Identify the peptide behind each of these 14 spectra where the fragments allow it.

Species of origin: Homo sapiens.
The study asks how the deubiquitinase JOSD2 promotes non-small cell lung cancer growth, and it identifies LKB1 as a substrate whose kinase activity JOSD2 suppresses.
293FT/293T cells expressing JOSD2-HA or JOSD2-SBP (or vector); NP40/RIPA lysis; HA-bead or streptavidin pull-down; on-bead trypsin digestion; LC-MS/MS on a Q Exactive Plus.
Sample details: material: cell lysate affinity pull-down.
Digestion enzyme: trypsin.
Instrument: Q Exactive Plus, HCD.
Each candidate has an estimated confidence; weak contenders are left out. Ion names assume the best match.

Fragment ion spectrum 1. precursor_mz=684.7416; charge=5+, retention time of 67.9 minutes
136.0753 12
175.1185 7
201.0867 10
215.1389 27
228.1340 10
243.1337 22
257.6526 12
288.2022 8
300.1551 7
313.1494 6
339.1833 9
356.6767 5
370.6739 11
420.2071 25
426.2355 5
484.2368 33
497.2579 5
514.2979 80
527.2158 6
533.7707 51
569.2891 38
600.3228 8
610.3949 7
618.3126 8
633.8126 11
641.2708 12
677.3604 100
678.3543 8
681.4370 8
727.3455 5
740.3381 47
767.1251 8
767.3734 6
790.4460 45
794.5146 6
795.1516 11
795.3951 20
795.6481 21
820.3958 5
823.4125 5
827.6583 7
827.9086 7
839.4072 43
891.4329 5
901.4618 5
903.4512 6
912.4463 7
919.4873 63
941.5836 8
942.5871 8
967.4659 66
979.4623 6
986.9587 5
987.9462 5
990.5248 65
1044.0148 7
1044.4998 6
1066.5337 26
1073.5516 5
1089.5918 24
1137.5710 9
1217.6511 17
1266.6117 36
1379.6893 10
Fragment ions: 175.1185 y1; 820.3958 y6; 891.4329 y7; 986.9587 y16++; 243.1337 b2; 823.4125 b7; 618.3126 b11++; 215.1389 a2
Hits:
1. LELC[+57.0215]AVHALNNVLQQQLFSQEAADEIC[+57.0215]KR plus a sodium ion in place of a proton (+21.982 Da), site not determined, low, 40%

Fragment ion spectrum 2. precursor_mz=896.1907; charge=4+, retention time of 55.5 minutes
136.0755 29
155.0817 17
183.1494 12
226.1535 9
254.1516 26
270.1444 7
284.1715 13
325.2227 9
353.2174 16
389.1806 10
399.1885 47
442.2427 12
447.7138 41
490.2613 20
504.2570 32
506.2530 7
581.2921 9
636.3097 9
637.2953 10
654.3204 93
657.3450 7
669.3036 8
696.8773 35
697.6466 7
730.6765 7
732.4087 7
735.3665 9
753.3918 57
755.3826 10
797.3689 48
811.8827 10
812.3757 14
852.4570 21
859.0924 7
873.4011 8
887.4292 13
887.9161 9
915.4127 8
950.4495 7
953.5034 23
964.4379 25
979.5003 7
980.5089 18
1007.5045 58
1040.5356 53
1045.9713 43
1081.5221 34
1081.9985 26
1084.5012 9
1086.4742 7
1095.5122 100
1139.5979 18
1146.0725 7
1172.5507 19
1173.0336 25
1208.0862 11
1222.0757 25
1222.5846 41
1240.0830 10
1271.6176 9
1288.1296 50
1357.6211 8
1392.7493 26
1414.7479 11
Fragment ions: nothing assigned
Hits: unassigned

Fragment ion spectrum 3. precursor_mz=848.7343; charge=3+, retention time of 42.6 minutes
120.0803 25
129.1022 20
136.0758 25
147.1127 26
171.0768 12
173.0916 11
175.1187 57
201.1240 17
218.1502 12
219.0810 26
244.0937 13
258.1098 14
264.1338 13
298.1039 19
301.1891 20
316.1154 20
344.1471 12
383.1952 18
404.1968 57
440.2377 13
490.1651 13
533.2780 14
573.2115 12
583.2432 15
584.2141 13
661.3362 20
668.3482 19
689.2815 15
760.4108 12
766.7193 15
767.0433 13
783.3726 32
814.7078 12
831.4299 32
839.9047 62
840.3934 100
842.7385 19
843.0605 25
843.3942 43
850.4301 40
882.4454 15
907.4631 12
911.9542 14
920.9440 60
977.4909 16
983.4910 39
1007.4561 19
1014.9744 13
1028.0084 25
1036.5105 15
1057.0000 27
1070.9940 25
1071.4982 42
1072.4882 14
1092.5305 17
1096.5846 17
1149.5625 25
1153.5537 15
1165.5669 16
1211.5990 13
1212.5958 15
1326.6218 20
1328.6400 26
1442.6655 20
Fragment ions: 147.1127 y1; 404.1968 y3; 920.9440 y16++; 977.4909 y17++; 1028.0084 y18++; 1092.5305 y19++; 1149.5625 y20++; 490.1651 b4; 583.2432 b10++; 689.2815 b12++; 1070.9940 b19++; 129.1022 y1-H2O; 911.9542 y16-H2O++; 219.0810 a2; 842.7385 p-H2O+++; 843.0605 p-NH3+++; 843.3942 p-NH3+++ iso1; 1071.4982 b19++ iso1
Hits:
1. DMNETLPGERPDTIHLEGLPC[+57.0215]K and a sodium ion in place of a proton (+21.982 Da), position not fixed by the fragments, low, 40%

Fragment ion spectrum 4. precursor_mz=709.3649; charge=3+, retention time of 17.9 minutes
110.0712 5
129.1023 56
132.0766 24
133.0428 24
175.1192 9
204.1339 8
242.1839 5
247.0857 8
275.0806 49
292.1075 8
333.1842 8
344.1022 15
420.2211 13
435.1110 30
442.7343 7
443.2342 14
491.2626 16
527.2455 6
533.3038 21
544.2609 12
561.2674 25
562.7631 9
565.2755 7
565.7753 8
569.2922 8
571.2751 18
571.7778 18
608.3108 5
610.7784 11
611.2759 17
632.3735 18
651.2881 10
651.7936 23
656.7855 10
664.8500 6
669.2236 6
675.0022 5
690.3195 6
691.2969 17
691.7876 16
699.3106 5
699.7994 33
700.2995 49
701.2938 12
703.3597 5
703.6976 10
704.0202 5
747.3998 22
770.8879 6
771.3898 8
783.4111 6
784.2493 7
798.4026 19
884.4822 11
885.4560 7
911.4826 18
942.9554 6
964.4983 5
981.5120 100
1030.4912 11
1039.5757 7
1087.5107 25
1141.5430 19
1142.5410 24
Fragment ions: 561.2674 y4; 690.3195 y5; 1087.5107 y9; 544.2609 y9++; 608.3108 y10++; 664.8500 y11++; 770.8879 y13++; 942.9554 y16++; 242.1839 b2; 798.4026 b7; 911.4826 b8; 1039.5757 b9; 783.4111 b14++; 129.1023 y1-H2O; 569.2922 b5-NH3; 333.1842 b6-H2O++; 703.3597 p-H2O+++; 703.6976 p-NH3+++; 771.3898 y13++ iso1
Hits:
1. KLETNPDIKPSNVEPME[+57.0215]K, very low, 20%
2. KLETNPDIKPSNVEPM[+57.0215]EK, very low, 10%
3. KLETNPDIKPSNVEPMEK[+57.0215], very low, 10%
Too few site-determining ions to place the modification firmly.

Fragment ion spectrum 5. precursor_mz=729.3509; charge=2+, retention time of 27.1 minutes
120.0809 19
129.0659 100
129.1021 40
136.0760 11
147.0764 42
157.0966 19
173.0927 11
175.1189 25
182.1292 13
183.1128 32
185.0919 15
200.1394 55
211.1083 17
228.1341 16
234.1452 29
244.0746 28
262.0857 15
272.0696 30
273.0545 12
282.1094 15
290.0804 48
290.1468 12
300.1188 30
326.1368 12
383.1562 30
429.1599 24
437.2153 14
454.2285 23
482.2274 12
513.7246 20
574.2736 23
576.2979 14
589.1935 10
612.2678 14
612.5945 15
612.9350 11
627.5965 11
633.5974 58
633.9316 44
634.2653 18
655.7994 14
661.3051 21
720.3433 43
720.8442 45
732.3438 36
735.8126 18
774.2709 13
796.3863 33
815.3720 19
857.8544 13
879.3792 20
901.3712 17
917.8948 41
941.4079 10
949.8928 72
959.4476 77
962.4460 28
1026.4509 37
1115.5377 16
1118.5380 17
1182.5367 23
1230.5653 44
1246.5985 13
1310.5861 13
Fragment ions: 234.1452 y2; 796.3863 y6; 959.4476 y7; 1115.5377 y9; 1230.5653 y10; 228.1341 b2; 129.1021 y1-H2O; 211.1083 b2-NH3; 326.1368 b3-NH3; 383.1562 b4-NH3; 482.2274 b5-NH3; 200.1394 a2; 720.3433 p-H2O++; 136.0760 Imm-Y; 720.8442 p-H2O++ iso1
Hits:
1. QVDGVYYNLD[+57.0215]SK, very low, 25%

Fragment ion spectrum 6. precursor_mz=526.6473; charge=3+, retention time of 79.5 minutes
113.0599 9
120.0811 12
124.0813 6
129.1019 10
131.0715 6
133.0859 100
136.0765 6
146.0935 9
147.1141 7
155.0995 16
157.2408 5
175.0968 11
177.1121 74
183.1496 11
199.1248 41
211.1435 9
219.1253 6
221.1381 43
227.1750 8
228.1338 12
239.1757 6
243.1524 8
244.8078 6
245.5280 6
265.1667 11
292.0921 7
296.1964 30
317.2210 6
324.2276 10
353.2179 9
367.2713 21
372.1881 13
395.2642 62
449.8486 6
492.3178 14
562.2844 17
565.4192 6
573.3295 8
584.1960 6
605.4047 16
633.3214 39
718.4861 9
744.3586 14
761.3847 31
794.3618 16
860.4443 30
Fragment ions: 147.1141 y1; 562.2844 y5; 633.3214 y6; 761.3847 y7; 860.4443 y8; 239.1757 b2; 296.1964 b3; 395.2642 b4; 492.3178 b5; 605.4047 b6; 718.4861 b7; 129.1019 y1-H2O; 744.3586 y7-NH3; 372.1881 y7-H2O++; 367.2713 a4; 324.2276 int. PII
Hits:
1. [+26.0157]-VLGVPIIVQASQAEK, fairly high, 90%
Calculated mass: 1576.9188 Da | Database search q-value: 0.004 | Protein's organism: Homo sapiens | Residues whose order the peaks leave open: V1-L2, S11-E14

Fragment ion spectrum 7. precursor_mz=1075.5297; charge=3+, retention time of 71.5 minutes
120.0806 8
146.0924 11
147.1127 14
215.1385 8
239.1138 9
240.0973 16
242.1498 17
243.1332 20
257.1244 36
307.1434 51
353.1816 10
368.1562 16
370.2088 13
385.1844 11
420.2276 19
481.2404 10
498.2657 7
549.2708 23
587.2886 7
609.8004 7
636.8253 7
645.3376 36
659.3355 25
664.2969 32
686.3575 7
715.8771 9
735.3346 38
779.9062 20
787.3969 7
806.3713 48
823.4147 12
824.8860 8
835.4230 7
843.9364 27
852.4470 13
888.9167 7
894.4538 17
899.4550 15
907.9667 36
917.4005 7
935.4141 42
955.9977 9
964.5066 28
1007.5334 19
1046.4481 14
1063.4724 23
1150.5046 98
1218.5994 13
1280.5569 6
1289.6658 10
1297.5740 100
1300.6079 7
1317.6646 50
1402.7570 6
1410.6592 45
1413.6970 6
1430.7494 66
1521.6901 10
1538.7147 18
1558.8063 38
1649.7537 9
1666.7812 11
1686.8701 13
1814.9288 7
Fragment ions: 147.1127 y1; 307.1434 y2; 420.2276 y3; 549.2708 y4; 664.2969 y5; 735.3346 y6; 806.3713 y7; 935.4141 y8; 1063.4724 y9; 1150.5046 y10; 1297.5740 y11; 1410.6592 y12; 1538.7147 y13; 1666.7812 y14; 243.1332 b2; 587.2886 b5; 686.3575 b6; 823.4147 b7; 894.4538 b8; 1007.5334 b9; 1218.5994 b11; 609.8004 b11++; 1317.6646 b12; 659.3355 b12++; 1430.7494 b13; 715.8771 b13++; 1558.8063 b14; 779.9062 b14++; 1686.8701 b15; 843.9364 b15++; 1814.9288 b16; 907.9667 b16++; 964.5066 b17++; 917.4005 y8-H2O; 1046.4481 y9-NH3; 1280.5569 y11-NH3; 1521.6901 y13-NH3; 1649.7537 y14-NH3; 824.8860 y14-H2O++; 888.9167 y15-H2O++; 835.4230 b15-NH3++; 899.4550 b16-NH3++; 955.9977 b17-NH3++; 215.1385 a2; 1289.6658 a12; 1402.7570 a13; 242.1498 int. LQ; 257.1244 int. QQ; 370.2088 int. LQQ; 385.1844 int. QQQ; 498.2657 int. LQQQ; 120.0806 Imm-F
Hits:
1. LELC[+57.0215]AVHALNN[-17.0265]VLQQQLFSQEAADEIC[+57.0215]K, very low, 35%
2. LELC[+57.0215]AVHALN[-17.0265]NVLQQQLFSQEAADEIC[+57.0215]K, very low, 35%
Too few site-determining ions to place the modification firmly.

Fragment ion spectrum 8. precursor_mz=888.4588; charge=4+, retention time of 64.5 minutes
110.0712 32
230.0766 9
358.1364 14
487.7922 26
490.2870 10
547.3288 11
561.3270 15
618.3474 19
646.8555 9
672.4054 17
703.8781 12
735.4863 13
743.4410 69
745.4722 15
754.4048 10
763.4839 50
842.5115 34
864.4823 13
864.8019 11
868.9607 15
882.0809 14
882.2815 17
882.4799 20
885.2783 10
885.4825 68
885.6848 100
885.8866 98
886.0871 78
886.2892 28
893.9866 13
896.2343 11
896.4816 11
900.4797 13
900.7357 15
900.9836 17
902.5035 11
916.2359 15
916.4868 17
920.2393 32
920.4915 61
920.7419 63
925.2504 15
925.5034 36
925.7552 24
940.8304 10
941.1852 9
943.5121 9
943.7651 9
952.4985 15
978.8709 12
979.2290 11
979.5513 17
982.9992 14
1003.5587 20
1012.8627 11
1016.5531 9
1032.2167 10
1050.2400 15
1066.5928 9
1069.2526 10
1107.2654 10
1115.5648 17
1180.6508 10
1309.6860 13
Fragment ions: nothing assigned
Hits: unknown

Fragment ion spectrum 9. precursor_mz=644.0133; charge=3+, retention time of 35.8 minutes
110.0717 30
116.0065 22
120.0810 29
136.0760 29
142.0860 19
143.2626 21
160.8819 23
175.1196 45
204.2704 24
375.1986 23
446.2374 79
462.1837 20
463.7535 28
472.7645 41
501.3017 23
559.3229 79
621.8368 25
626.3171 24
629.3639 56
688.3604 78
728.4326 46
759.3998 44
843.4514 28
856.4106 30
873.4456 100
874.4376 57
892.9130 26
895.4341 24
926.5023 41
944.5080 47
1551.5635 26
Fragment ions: 175.1196 y1; 375.1986 y3; 446.2374 y4; 559.3229 y5; 688.3604 y6; 759.3998 y7; 873.4456 y8; 501.3017 b4; 629.3639 b5; 728.4326 b6; 843.4514 b7; 944.5080 b8; 472.7645 b8++; 621.8368 b11++; 856.4106 y8-NH3; 926.5023 b8-H2O; 463.7535 b8-H2O++
Hits:
1. [+57.0215]-KTTLQVDTLNAELAAER, low, 50%
2. K[+57.0215]TTLQVDTLNAELAAER, very low, 20%
Too few site-determining ions to place the modification firmly.

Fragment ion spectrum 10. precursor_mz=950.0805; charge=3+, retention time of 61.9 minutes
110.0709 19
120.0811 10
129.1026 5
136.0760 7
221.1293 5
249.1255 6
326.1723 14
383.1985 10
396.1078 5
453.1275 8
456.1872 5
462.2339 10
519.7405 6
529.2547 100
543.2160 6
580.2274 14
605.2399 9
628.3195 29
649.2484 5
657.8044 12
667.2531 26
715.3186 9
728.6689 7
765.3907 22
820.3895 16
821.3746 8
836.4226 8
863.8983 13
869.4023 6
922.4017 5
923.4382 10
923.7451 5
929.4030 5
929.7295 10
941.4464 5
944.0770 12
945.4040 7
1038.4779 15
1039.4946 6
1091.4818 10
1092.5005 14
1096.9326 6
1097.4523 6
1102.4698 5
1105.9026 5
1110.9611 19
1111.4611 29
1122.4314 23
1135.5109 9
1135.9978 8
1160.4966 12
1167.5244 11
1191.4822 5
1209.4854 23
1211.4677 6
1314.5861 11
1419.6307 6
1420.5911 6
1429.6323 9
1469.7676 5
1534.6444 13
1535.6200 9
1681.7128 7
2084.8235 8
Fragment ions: 529.2547 y4; 628.3195 y5; 765.3907 y6; 383.1985 y6++; 836.4226 y7; 923.4382 y8; 462.2339 y8++; 1038.4779 y9; 519.7405 y9++; 1167.5244 y10; 1314.5861 y11; 657.8044 y11++; 1429.6323 y12; 715.3186 y12++; 820.3895 y14++; 863.8983 y15++; 1091.4818 y19++; 667.2531 b6; 1122.4314 b10; 1209.4854 b11; 1419.6307 b13; 1534.6444 b14; 1681.7128 b15; 1110.9611 b20++; 1160.4966 b21++; 580.2274 b5-H2O; 649.2484 b6-H2O; 1191.4822 b11-H2O; 944.0770 p-H2O+++; 326.1723 int. PID; 456.1872 int. PWGD; 110.0709 Imm-H; 120.0811 Imm-F; 136.0760 Imm-Y; 1111.4611 b20++ iso1
Hits:
1. M[+15.9949]MYGVS[-18.0106]PWGDSPIDFEDSAHVPC[+57.0215]PR, low, 45%
2. MM[+15.9949]YGVS[-18.0106]PWGDSPIDFEDSAHVPC[+57.0215]PR, very low, 30%
Too few site-determining ions to place the modification firmly.

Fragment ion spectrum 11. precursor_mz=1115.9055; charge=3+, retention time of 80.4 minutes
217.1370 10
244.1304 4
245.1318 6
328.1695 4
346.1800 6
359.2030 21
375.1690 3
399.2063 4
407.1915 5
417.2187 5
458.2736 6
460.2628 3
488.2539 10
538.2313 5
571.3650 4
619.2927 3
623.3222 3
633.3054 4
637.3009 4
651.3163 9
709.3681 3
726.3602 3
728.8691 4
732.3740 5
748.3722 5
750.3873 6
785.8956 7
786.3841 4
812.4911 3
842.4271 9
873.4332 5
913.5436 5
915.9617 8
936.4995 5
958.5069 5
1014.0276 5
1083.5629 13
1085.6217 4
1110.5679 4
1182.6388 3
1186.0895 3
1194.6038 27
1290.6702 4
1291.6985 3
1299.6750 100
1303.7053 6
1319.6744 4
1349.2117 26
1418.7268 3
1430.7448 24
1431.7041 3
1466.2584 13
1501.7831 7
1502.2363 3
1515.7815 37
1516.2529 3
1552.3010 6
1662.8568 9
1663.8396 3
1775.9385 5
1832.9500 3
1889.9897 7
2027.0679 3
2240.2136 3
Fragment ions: 359.2030 y3; 458.2736 y4; 571.3650 y5; 812.4911 y7; 913.5436 y8; 1085.6217 y10; 1303.7053 y12; 1418.7268 y13; 1515.7815 y14; 1662.8568 y15; 1775.9385 y16; 1889.9897 y17; 2027.0679 y18; 1014.0276 y18++; 1194.6038 y21++; 1299.6750 y23++; 1349.2117 y24++; 1430.7448 y25++; 1466.2584 y26++; 1501.7831 y27++; 748.3722 b7; 958.5069 b9; 1319.6744 b12; 728.8691 b13++; 785.8956 b14++; 842.4271 b15++; 915.9617 b16++; 936.4995 y17-H2O++; 1186.0895 y21-NH3++; 1290.6702 y23-H2O++; 709.3681 int. PLPTYH; 726.3602 int. PTYHNL
Hits:
1. M[+15.9949]IT[-18.0106]AAYVPLPTYHNLFPDSMTATQLLVPSR, medium, 75%

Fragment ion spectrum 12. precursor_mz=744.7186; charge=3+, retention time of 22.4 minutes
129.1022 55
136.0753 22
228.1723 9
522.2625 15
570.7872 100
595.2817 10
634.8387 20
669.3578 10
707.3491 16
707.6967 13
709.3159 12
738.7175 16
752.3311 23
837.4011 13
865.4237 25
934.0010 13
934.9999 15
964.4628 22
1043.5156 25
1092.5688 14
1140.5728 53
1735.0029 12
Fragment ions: 1043.5156 y10; 522.2625 y10++; 1140.5728 y11; 570.7872 y11++; 634.8387 y12++; 934.0010 y18++; 752.3311 b7; 865.4237 b8; 1092.5688 b10; 129.1022 y1-H2O; 669.3578 y7-NH3; 738.7175 p-H2O+++; 228.1723 int. VK
Hits:
1. IN[+0.9840]HSNNAIVKPPEMTPQAAAK, low, 60%
2. INHSN[+0.9840]NAIVKPPEMTPQAAAK, very low, 15%
3. INHSNN[+0.9840]AIVKPPEMTPQAAAK, very low, 10%
Too few site-determining ions to place the modification firmly.
Protein's organism: Homo sapiens

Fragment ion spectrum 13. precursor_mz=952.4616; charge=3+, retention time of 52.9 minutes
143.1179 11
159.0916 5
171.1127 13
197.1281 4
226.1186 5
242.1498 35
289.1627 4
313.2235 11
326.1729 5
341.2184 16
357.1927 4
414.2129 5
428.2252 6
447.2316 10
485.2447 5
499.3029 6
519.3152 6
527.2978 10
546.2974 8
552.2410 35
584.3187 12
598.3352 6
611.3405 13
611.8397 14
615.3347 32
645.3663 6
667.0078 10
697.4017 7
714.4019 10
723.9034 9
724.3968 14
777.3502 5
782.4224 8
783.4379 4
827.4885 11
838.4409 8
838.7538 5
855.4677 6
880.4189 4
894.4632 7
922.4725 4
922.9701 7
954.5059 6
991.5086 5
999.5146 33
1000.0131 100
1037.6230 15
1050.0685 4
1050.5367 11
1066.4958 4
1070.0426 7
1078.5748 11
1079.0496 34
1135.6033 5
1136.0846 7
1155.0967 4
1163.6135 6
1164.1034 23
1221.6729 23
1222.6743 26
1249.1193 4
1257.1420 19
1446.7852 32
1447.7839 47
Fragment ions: 615.3347 y5; 714.4019 y6; 827.4885 y7; 1037.6230 y9; 519.3152 y9++; 197.1281 b2-H2O; 326.1729 b3-H2O
Hits:
1. LTEVQDDKEEEEEENPLLVPLEEK via the M+1 peak, low, 55%
2. LTEVQDDKEEEEEEN[+0.9840]PLLVPLEEK, very low, 5%

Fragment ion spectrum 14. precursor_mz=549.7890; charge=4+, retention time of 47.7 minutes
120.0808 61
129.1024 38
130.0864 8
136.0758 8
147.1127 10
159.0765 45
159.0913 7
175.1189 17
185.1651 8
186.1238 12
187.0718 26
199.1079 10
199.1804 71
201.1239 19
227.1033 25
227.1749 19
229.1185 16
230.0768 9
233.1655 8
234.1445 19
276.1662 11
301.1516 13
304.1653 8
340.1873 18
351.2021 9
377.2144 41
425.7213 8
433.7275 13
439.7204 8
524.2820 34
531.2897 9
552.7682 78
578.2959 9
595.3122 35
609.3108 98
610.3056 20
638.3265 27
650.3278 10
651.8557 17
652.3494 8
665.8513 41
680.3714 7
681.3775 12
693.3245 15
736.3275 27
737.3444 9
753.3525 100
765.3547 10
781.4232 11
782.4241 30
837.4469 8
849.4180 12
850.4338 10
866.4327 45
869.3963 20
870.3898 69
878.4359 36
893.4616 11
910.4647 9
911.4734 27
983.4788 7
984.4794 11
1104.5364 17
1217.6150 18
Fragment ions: 175.1189 y1; 276.1662 y2; 377.2144 y3; 524.2820 y4; 638.3265 y5; 753.3525 y6; 866.4327 y7; 186.1238 b2; 301.1516 b3; 765.3547 b7; 878.4359 b8; 439.7204 b8++; 1104.5364 b10; 552.7682 b10++; 1217.6150 b11; 609.3108 b11++; 665.8513 b12++; 910.4647 b16++; 736.3275 y6-NH3; 849.4180 y7-NH3; 199.1079 int. PT; 199.1804 int. II-CO; 201.1239 int. LN[+0.9840]-CO; 227.1033 int. PE; 227.1749 int. II; 229.1185 int. LN[+0.9840]; 230.0768 int. N[+0.9840]N; 340.1873 int. IPE; 578.2959 int. PTEHI; 681.3775 int. PEIILN[+0.9840]; 120.0808 Imm-F
Hits:
1. GKDPTEHIPEIILN[+0.9840]NFTTR, fairly high, 95%
Calculated mass: 2195.1222 Da | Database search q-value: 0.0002 | Protein's organism: Homo sapiens | Residues whose order the peaks leave open: G1-K2, P4-H7, P9-E10